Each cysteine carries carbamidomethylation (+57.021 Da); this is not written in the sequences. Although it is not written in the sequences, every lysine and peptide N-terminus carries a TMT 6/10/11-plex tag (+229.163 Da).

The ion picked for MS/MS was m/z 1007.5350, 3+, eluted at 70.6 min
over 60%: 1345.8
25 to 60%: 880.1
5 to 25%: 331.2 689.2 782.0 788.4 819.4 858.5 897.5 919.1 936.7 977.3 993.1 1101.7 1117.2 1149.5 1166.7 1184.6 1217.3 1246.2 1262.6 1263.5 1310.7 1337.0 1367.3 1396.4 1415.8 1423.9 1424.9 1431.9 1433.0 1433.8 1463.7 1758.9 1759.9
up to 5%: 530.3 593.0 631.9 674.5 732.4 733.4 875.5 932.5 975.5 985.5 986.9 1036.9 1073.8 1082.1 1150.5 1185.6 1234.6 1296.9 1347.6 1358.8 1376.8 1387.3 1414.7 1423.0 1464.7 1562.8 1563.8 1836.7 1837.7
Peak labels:
- 530.3: y(4)
- 819.4: y(6)
- 1376.8: y(9)
- 1463.7: y(10)
- 732.4: y(10)^2
- 1562.8: y(11)
- 782.0: y(11)^2
- 1758.9: y(13)
- 880.1: y(13)^2
- 936.7: y(14)^2
- 1073.8: y(16)^2
- 1117.2: y(17)^2
- 1166.7: y(18)^2
- 1217.3: y(19)^2
- 1345.8: y(21)^2
- 897.5: y(21)^3
- 331.2: b(1)
- 689.2: b(4)
- 788.4: b(5)
- 875.5: b(6)
- 1149.5: b(8)
- 1262.6: b(9)
- 1101.7: b(16)^2
- 1246.2: b(18)^2
- 1310.7: b(19)^2
- 1367.3: b(20)^2
- 1423.9: b(21)^2
- 1414.7: b(21)-18^2
- 1234.6: a(9)
- 1150.5: b(8)+i
- 1263.5: b(9)+i
- 1464.7: y(10)+i
- 1563.8: y(11)+i
- 1759.9: y(13)+i
Proposed sequence: TPCTVSCNIPVVSGKE(me)CEEIIR (80%)
Neutral mass: 3019.583 Da

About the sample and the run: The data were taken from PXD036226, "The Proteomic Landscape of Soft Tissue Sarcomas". The sample is from Homo sapiens. Proteins were digested with trypsin. Note that the data were acquired on Orbitrap Fusion Lumos with CID fragmentation. MS2 resolution: low (0.5 m/z tolerance).